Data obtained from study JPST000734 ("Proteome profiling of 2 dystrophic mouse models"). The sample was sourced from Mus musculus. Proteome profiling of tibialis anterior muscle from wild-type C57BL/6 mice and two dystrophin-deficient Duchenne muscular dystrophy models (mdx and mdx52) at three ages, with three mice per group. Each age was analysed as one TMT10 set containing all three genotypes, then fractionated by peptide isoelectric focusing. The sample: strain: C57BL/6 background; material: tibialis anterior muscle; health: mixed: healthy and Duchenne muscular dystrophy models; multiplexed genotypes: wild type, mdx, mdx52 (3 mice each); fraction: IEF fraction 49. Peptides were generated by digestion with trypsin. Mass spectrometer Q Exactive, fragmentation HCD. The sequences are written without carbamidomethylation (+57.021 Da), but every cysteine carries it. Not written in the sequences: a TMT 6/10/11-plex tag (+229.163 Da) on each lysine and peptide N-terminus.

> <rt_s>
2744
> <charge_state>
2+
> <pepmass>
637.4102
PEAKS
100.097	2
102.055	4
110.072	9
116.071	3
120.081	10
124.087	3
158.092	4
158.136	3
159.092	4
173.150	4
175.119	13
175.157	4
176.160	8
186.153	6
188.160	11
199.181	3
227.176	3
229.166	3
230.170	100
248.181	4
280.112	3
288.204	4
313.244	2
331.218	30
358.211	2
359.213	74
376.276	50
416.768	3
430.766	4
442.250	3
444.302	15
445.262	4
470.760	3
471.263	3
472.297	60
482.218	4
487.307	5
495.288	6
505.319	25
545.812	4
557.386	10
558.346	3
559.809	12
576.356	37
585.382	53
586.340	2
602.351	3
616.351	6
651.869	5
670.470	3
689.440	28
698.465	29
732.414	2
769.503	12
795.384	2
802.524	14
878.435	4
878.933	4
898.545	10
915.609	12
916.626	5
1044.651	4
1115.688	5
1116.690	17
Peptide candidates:
#1 ELLLAEK (50%)
#2 ELLIAEK (50%)
The I/L forms fit the peaks equally well.
Measured neutral mass: 1272.806 Da
Assigned peaks, taking the likeliest candidate: 102.055 (imm(E)) | 199.181 (int. LL-CO) | 227.176 (int. LL) | 230.170 (cleaved tag) | 331.218 (a1) | 359.213 (b1) | 376.276 (y1) | 444.302 (a2) | 472.297 (b2) | 487.307 (y2-H2O) | 505.319 (y2) | 557.386 (a3) | 558.346 (y3-H2O) | 576.356 (y3) | 585.382 (b3) | 670.470 (a4) | 689.440 (y4) | 698.465 (b4) | 769.503 (b5) | 802.524 (y5) | 898.545 (b6) | 915.609 (y6)